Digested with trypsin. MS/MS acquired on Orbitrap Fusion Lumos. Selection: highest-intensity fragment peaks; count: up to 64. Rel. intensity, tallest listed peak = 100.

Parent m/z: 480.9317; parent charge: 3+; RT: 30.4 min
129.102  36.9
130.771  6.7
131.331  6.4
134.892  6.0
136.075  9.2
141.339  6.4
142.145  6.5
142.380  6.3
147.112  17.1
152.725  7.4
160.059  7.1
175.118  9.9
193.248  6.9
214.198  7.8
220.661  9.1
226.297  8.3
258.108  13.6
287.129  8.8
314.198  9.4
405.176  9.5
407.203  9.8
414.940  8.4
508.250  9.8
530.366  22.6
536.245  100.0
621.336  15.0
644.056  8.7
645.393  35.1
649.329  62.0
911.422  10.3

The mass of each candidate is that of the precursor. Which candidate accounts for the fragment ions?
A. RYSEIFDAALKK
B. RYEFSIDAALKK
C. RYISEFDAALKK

Pick A, RYSEIFDAALKK. Ion matches (b and y): 7 for A, 4 for B and 5 for C.

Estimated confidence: very strong
Peak labels:
- y1, 147.112
- y5, 530.366
- y6, 645.393
- b3, 407.203
- b4, 536.245
- b5, 649.329
- b7, 911.422
- y1-H2O, 129.102
- y6-H2O 2+, 314.198
- a4, 508.250
- a5, 621.336
- int(DAA), 258.108
- int(FDAA), 405.176
- imm. Y, 136.075